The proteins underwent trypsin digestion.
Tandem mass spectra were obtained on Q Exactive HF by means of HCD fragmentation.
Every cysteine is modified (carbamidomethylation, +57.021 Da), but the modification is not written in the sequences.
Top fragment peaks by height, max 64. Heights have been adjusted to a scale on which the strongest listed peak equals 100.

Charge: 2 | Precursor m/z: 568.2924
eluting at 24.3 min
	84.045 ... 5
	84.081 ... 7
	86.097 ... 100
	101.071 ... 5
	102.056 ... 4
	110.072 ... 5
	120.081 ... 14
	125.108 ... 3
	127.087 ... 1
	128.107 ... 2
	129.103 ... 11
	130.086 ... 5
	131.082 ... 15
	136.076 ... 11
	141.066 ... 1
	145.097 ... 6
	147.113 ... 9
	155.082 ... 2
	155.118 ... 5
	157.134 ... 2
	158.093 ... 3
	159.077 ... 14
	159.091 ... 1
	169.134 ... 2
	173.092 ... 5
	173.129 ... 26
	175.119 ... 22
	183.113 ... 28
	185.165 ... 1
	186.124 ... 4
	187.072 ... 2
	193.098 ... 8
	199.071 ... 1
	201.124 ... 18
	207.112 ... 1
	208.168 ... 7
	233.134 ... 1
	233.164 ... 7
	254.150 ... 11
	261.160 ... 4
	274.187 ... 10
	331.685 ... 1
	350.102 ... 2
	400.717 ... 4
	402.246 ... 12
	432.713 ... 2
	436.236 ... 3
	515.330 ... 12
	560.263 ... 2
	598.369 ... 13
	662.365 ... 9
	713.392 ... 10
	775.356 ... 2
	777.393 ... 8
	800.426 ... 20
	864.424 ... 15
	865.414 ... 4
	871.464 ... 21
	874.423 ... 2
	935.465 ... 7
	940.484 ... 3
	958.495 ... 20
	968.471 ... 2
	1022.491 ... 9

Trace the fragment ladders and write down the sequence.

The precursor sits at m/z 568.2924 with charge 2+, so the neutral mass is 1134.570 Da.

Reading from the C-terminal end, the y series starts at water plus a proton (19.018):
y1 175.119: +156.101 = R
y2 274.187: +99.068 = V
y3 402.246: +128.059 = Q
y4 515.330: +113.084 = L/I
y5 662.365: +147.035 = M(+15.99)
y6 777.393: +115.028 = D
y7 864.424: +87.031 = S
y8 935.465: +71.041 = A
y9 1022.491: +87.026 = S
From the last y ion to the intact peptide (MH+): 113.09 = L/I

The matched sequence, LSASDM(ox)LQVR, has a theoretical mass of 1134.570 Da. Note that the steps do not separate L from I.

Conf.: 99%
What each peak is: 84.045 immonium Q-NH3, 86.097 immonium L/I, 101.071 immonium Q, 131.082 SA-CO internal, 141.066 SA-H2O internal, 158.093 y1-NH3, 159.077 SA internal, 173.129 a2, 175.119 y1, 183.113 b2-H2O, 201.124 b2, 254.150 b3-H2O, 274.187 y2, 331.685 y5^2+, 350.102 SDM(ox) internal, 400.717 y7-CH4SO^2+, 402.246 y3, 432.713 y7^2+, 515.330 y4, 598.369 y5-CH4SO, 662.365 y5, 713.392 y6-CH4SO, 777.393 y6, 800.426 y7-CH4SO, 864.424 y7, 871.464 y8-CH4SO, 935.465 y8, 958.495 y9-CH4SO, 1022.491 y9